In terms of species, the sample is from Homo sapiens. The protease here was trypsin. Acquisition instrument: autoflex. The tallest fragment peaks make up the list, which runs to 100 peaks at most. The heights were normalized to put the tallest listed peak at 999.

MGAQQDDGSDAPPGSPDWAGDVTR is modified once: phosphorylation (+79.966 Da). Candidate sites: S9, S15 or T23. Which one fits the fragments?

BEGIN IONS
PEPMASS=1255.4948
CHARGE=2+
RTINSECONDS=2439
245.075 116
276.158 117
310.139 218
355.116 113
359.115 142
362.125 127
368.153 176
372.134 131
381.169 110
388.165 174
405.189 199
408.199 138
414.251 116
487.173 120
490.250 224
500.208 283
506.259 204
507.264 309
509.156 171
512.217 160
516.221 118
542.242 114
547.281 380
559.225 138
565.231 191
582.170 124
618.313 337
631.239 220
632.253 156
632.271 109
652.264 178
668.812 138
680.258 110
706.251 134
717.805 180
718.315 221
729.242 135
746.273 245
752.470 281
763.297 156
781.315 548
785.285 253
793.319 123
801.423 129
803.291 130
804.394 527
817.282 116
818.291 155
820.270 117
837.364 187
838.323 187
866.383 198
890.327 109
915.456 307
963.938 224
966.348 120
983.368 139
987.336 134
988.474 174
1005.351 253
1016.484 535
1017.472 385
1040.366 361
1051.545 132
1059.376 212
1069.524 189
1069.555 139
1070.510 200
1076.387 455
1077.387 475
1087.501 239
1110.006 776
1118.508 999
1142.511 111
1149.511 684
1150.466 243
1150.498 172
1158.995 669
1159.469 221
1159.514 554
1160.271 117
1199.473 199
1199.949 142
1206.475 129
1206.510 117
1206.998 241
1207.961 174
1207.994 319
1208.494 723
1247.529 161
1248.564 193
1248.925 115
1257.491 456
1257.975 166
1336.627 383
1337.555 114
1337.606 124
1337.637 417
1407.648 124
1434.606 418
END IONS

S15 is the modified position, so the peptide reads MGAQQDDGSDAPPGS[Phospho]PDWAGDVTR. Modification at S15 explains b10 at 1005.351, b11 at 1076.387 and y13 at 1434.606; modification at S9 does not. y5 at 547.281, y7 at 804.394 and y9 at 1016.484 can be explained by S15 but not by T23.

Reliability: firm, 99%
Fragment matches: 388.165 (b4); 487.173 (int. QQDD); 516.221 (b5); 547.281 (y5); 618.313 (y6); 631.239 (b6); 668.812 (y13-98^2); 717.805 (y13^2); 729.242 (b7-17); 746.273 (b7); 785.285 (b8-18); 803.291 (b8); 804.394 (y7); 890.327 (b9); 987.336 (b10-18); 1005.351 (b10); 1016.484 (y9); 1059.376 (b11-17); 1076.387 (b11); 1077.387 (b11+i); 1142.511 (y11-98); 1206.510 (p-98^2); 1336.627 (y13-98); 1337.555 (y12); 1337.637 (y13-98+i); 1407.648 (y14-98); 1434.606 (y13)